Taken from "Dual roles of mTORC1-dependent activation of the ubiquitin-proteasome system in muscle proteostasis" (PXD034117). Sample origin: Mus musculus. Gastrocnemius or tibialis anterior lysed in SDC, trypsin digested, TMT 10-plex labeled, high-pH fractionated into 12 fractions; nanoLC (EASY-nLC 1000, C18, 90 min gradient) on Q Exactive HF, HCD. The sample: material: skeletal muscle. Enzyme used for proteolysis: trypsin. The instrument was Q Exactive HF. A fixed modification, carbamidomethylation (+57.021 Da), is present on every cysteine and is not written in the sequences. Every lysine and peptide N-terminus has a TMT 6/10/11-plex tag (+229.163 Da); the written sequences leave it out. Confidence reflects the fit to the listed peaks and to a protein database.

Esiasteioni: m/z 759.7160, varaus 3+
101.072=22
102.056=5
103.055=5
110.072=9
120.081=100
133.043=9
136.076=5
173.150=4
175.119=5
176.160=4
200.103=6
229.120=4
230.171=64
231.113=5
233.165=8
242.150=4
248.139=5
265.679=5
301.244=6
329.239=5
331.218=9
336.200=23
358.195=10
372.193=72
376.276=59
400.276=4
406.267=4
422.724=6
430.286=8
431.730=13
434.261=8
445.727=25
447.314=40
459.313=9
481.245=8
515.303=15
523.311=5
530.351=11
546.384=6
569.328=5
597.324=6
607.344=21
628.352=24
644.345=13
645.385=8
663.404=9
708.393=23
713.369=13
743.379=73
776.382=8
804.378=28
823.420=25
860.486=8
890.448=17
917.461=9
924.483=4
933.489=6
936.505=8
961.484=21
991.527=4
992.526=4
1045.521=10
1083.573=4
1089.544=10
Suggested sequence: VADECIQIMGGM[Oxidation]GFM[Oxidation]K
Est. probability: 0.50
Other candidates: VADECIQIM[Oxidation]GGMGFM[Oxidation]K - 0.45
Localization is not certain.
Taxon: Mus musculus
Neutral mass: 2276.126 Da
Peak annotations under the best match:
- 101.072: imm(Q)
- 102.056: imm(E)
- 120.081: imm(F)
- 133.043: imm(C(cam))
- 230.171: whole tag
- 301.244: a1
- 329.239: b1
- 376.276: y1
- 400.276: b2
- 459.313: y2-CH4SO
- 515.303: b3
- 523.311: y2
- 644.345: b4
- 663.404: y4-CH4SO
- 776.382: a5
- 804.378: b5
- 917.461: b6
- 924.483: y7-CH4SO
- 1045.521: b7